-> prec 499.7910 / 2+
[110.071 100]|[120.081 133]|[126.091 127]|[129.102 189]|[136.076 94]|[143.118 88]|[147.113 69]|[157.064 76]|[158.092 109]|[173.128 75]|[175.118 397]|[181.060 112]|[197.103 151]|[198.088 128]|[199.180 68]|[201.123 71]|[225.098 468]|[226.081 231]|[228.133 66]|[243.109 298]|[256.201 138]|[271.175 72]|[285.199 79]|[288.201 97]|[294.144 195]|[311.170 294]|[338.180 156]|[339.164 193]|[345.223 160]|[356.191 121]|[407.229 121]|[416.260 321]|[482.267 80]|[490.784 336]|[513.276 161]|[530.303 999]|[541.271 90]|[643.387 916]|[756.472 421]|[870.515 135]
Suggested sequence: QNIINAGLR, very high
Molecular formula: C42H75N15O13
Theoretical neutral mass: 997.5669 Da
Precursor mass error: +0.6 ppm
Bond coverage: 8 of 8
What each peak is:
y1-NH3	158.092
y1	175.118
b2-H2O	225.098
b2-NH3	226.081
internal NI	228.133
b2	243.109
y2-NH3	271.175
y2	288.201
b3-H2O	338.180
b3-NH3	339.164
y3	345.223
b3	356.191
y4	416.260
p-H2O(2+)	490.784
y5-NH3	513.276
y5	530.303
y6	643.387
y7	756.472
y8	870.515

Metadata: Proteolysis: trypsin. Recorded with HCD fragmentation (instrument: Q Exactive).